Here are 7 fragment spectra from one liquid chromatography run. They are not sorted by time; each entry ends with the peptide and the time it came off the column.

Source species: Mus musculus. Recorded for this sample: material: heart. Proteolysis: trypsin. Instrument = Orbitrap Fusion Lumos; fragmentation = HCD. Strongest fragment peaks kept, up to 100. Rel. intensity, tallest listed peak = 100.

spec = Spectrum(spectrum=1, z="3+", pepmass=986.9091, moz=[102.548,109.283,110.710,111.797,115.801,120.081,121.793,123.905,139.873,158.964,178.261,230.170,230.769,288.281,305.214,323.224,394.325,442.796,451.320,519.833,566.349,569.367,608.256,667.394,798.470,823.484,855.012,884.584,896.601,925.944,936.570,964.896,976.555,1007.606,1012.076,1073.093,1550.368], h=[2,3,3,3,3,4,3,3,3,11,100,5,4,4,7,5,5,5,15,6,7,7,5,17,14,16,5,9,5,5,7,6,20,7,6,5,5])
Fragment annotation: 451.320 -> y1 +K(+304.21); 566.349 -> y2 +D; 667.394 -> y3 +T; 823.484 -> y5 +GV; 936.570 -> y6 +L; 1007.606 -> y7 +A; 884.584 -> b2 +(+304.21)-FK(+304.21); 442.796 -> b2^2; 519.833 -> b4^2 +PG; 569.367 -> b5^2 +V; 798.470 -> b9^2; 855.012 -> b10^2 +L; 976.555 -> b12^2 +QD; 1012.076 -> b13^2 +A; 120.081 -> F immonium; 305.214 -> whole tag
Top hit: (+304.21)-FK(+304.21)PGVISEELQDALGVTDK(+304.21) - 99%
RT (min): 101.9

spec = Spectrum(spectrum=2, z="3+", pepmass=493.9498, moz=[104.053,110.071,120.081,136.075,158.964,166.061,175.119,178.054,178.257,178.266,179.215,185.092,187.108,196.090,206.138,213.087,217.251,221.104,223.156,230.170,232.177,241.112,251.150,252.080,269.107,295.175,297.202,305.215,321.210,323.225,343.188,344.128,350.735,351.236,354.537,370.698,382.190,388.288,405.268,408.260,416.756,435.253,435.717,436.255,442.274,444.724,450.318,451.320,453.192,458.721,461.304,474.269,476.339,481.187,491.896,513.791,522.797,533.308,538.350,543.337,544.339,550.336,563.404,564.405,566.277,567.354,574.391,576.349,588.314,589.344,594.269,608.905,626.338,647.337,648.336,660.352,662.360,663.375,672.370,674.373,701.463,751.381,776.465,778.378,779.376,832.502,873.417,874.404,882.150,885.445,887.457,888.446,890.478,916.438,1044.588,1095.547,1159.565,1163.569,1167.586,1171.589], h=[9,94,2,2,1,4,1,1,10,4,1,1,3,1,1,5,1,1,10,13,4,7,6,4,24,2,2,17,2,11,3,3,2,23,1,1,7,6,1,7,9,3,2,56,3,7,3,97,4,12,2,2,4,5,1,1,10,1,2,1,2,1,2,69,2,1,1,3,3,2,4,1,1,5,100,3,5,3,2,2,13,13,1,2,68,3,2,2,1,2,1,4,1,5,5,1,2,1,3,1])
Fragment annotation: 451.320 -> y1 +K(+304.21); 564.405 -> y2 +I; 701.463 -> y3 +H; 351.236 -> y3^2; 832.502 -> y4 +M; 416.756 -> y4^2; 474.269 -> y5^2 +D; 1044.588 -> y6 +P; 522.797 -> y6^2; 436.255 -> b1 +(+304.21)-M; 533.308 -> b2 +P; 648.336 -> b3 +D; 779.376 -> b4 +M; 916.438 -> b5 +H; 458.721 -> b5^2; 513.791 -> y6-H2O^2; 408.260 -> a1; 751.381 -> a4; 888.446 -> a5; 185.092 -> int PD-CO; 213.087 -> int PD; 223.156 -> int HI-CO; 241.112 -> int MH-CO; 251.150 -> int HI; 269.107 -> int MH; 344.128 -> int PDM; 382.190 -> int MHI; 481.187 -> int PDMH; 594.269 -> int PDMHI; 104.053 -> M immonium; 110.071 -> H immonium; 305.215 -> whole tag
Top hit: (+304.21)-MPDMHIK(+304.21) - 99%
RT (min): 49.7

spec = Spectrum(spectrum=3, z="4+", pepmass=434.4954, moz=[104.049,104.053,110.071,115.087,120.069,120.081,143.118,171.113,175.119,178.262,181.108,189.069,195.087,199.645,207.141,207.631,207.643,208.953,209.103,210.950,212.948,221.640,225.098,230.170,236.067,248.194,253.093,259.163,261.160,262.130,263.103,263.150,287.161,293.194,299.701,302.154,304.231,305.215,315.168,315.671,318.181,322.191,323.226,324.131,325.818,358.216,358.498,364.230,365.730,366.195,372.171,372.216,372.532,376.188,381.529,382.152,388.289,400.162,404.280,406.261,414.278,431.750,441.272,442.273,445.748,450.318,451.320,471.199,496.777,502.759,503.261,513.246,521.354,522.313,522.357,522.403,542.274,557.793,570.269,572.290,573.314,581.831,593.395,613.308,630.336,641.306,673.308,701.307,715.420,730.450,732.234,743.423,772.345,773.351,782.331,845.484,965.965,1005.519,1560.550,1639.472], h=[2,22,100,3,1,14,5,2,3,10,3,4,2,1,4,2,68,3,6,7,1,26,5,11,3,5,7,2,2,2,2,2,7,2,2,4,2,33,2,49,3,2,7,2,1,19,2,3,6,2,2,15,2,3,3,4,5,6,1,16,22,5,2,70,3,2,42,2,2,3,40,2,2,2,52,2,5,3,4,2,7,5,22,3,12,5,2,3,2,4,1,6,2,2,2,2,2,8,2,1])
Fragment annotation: 451.320 -> y1 +K(+304.21); 522.357 -> y2 +A; 593.395 -> y3 +A; 730.450 -> y4 +H; 365.730 -> y4^2; 845.484 -> y5 +D; 496.777 -> y6^2 +F; 581.831 -> y8^2 +GL; 442.273 -> b1 +(+304.21)-H; 221.640 -> b1^2; 573.314 -> b2 +M; 287.161 -> b2^2; 630.336 -> b3 +G; 315.671 -> b3^2; 743.423 -> b4 +L; 372.216 -> b4^2; 445.748 -> b5^2 +F; 1005.519 -> b6 +D; 503.261 -> b6^2; 381.529 -> b7^3 +H; 414.278 -> a1; 715.420 -> a4; 143.118 -> int GL-CO; 171.113 -> int GL; 181.108 -> int HA-CO; 189.069 -> int MG; 209.103 -> int HA; 225.098 -> int DH-CO; 253.093 -> int DH; 261.160 -> int LF; 263.103 -> int FD; 302.154 -> int MGL; 318.181 -> int GLF; 324.131 -> int DHA; 376.188 -> int LFD; 400.162 -> int FDH; 471.199 -> int FDHA; 513.246 -> int LFDH; 104.053 -> M immonium; 110.071 -> H immonium; 120.081 -> F immonium; 305.215 -> whole tag
Top hit: (+304.21)-HMGLFDHAAK(+304.21) - 99%
RT (min): 39.2

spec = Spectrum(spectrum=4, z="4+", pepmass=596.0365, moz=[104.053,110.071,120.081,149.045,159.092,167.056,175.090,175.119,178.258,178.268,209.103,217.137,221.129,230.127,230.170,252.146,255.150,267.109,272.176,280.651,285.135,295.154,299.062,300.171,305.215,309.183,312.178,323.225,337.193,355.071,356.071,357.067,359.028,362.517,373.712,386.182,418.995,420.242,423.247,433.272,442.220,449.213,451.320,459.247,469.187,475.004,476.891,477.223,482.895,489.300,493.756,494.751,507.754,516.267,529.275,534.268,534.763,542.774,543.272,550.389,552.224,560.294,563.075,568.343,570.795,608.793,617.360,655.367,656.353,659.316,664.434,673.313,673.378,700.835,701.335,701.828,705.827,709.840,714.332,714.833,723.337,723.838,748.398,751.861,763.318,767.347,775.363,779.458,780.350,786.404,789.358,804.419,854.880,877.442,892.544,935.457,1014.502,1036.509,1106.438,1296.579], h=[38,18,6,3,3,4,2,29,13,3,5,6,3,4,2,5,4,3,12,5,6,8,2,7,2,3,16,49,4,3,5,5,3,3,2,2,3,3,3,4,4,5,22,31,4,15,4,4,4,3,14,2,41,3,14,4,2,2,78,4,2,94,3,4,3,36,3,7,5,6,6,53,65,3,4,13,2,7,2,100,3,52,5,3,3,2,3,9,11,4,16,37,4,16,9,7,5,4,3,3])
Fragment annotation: 175.119 -> y1 +R; 312.178 -> y2 +H; 459.247 -> y3 +F; 230.127 -> y3^2; 560.294 -> y4 +T; 280.651 -> y4^2; 673.378 -> y5 +L; 337.193 -> y5^2; 804.419 -> y6 +M; 935.457 -> y7 +M; 1036.509 -> y8 +T; 1296.579 -> y10 +ME; 489.300 -> b2 +(+304.21)-PS; 617.360 -> b3 +Q; 748.398 -> b4 +M; 877.442 -> b5 +E; 1014.502 -> b6 +H; 507.754 -> b6^2; 543.272 -> b7^2 +A; 608.793 -> b8^2 +M; 673.313 -> b9^2 +E; 723.838 -> b10^2 +T; 789.358 -> b11^2 +M; 854.880 -> b12^2 +M; 295.154 -> y2-NH3; 442.220 -> y3-NH3; 655.367 -> y5-H2O; 656.353 -> y5-NH3; 786.404 -> y6-H2O; 534.268 -> b7-H2O^2; 534.763 -> b7-NH3^2; 714.833 -> b10-H2O^2; 780.350 -> b11-H2O^2; 209.103 -> int HA; 267.109 -> int EH; 285.135 -> int FH; 386.182 -> int TFH; 469.187 -> int MEHA; 477.223 -> int TMML; 104.053 -> M immonium; 110.071 -> H immonium; 120.081 -> F immonium; 305.215 -> whole tag
Top hit: (+304.21)-PSQMEHAMETMMLTFHR - 99%
RT (min): 63.4

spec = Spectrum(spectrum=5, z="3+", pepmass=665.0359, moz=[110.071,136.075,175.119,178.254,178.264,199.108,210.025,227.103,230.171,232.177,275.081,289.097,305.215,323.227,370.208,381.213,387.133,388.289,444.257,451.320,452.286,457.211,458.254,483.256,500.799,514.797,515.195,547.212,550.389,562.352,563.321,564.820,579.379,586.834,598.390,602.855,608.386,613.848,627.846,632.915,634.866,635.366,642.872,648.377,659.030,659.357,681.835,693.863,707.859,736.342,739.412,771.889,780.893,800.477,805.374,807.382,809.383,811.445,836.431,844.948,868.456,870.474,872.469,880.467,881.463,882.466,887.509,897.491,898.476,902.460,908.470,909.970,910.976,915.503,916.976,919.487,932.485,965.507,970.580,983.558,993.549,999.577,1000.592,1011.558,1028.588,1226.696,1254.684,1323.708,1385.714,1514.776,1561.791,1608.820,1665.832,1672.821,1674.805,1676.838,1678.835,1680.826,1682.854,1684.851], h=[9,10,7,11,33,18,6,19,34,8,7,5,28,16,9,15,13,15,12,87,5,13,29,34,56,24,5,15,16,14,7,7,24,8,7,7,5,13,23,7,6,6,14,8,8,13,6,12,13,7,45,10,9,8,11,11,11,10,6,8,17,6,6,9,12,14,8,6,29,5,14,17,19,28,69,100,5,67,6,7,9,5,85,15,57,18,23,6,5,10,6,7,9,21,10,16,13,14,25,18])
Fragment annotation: 451.320 -> y1 +K(+304.21); 579.379 -> y2 +Q; 739.412 -> y3 +C(+57.02); 370.208 -> y3^2; 868.456 -> y4 +E; 965.507 -> y5 +P; 483.256 -> y5^2; 1385.714 -> y9; 452.286 -> b1 +(+304.21)-F; 608.386 -> b2 +R; 915.503 -> b5 +GYS; 458.254 -> b5^2; 1028.588 -> b6 +I; 514.797 -> b6^2; 563.321 -> b7^2 +P; 1254.684 -> b8 +E; 627.846 -> b8^2; 707.859 -> b9^2 +C(+57.02); 771.889 -> b10^2 +Q; 562.352 -> y2-NH3; 648.377 -> b3-NH3; 811.445 -> b4-NH3; 897.491 -> b5-H2O; 898.476 -> b5-NH3; 1011.558 -> b6-NH3; 887.509 -> a5; 1000.592 -> a6; 1226.696 -> a8; 659.030 -> prec-H2O^3; 659.357 -> prec-NH3^3; 387.133 -> int PEC(+57.02); 515.195 -> int PEC(+57.02)Q; 136.075 -> Y immonium; 305.215 -> whole tag
Top hit: (+304.21)-FRGYSIPEC(+57.02)QK(+304.21) - 99%
RT (min): 47.8

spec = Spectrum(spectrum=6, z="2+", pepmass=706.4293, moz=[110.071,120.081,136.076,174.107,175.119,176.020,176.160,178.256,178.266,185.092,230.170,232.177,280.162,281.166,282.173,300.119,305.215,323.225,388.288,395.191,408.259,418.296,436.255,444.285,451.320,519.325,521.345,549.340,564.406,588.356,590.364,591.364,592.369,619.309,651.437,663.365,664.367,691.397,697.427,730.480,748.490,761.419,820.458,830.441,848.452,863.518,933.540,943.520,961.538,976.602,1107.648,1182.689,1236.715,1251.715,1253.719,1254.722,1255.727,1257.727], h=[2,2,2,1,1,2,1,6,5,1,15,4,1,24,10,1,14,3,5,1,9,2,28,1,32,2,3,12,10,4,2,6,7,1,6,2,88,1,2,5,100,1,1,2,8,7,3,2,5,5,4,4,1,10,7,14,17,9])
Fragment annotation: 451.320 -> y1 +K(+304.21); 564.406 -> y2 +I; 651.437 -> y3 +S; 748.490 -> y4 +P; 863.518 -> y5 +D; 976.602 -> y6 +L; 436.255 -> b1 +(+304.21)-M; 549.340 -> b2 +L; 664.367 -> b3 +D; 761.419 -> b4 +P; 848.452 -> b5 +S; 961.538 -> b6 +I; 730.480 -> y4-H2O; 830.441 -> b5-H2O; 943.520 -> b6-H2O; 408.259 -> a1; 521.345 -> a2; 820.458 -> a5; 933.540 -> a6; 697.427 -> prec-H2O^2; 185.092 -> int PS; 300.119 -> int DPS; 305.215 -> whole tag
Top hit: (+304.21)-MLDPSIK(+304.21) - 99%
RT (min): 57.1

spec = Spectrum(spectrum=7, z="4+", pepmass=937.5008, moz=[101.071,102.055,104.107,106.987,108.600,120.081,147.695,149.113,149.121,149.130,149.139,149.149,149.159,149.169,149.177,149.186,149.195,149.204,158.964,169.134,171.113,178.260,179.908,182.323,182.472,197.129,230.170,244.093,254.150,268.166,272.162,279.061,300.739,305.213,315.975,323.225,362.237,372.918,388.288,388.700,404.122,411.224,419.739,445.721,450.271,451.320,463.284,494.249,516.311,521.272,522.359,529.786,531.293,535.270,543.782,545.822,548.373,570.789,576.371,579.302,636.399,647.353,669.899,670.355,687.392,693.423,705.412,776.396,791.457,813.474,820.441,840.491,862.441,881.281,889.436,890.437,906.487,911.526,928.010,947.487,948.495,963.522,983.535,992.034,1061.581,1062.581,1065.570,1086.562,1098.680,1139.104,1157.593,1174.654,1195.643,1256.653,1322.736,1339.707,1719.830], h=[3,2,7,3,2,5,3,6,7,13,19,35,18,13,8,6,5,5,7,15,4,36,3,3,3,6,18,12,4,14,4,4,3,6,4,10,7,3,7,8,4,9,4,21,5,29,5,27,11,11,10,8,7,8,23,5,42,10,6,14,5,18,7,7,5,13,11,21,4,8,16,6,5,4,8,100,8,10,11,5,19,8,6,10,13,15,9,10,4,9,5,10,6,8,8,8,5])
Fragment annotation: 451.320 -> y1 +K(+304.21); 548.373 -> y2 +P; 791.457 -> y4 +EN; 906.487 -> y5 +D; 669.899 -> y6^2 +K(+304.21); 813.474 -> y9^2 +SSL; 928.010 -> y11^2 +ND; 963.522 -> y12^2 +A; 992.034 -> y13^2 +G; 1065.570 -> y14^2 +F; 1139.104 -> y15^2 +F; 1195.643 -> y16^2 +I; 362.237 -> b1 +(+304.21)-G; 516.311 -> b3 +PG; 647.353 -> b4 +M; 776.396 -> b5 +E; 890.437 -> b6 +N; 1086.562 -> b8 +PV; 1157.593 -> b9 +A; 1256.653 -> b10 +V; 983.535 -> y13-NH3^2; 1339.707 -> b11-H2O; 862.441 -> a6; 254.150 -> int AVT-H2O; 268.166 -> int PVA; 272.162 -> int AVT; 102.055 -> E immonium; 120.081 -> F immonium; 305.213 -> whole tag
Top hit: (+304.21)-GPGMENPVAVTIFFGANDSSLK(+304.21)DENPK(+304.21) - 99%
RT (min): 96.4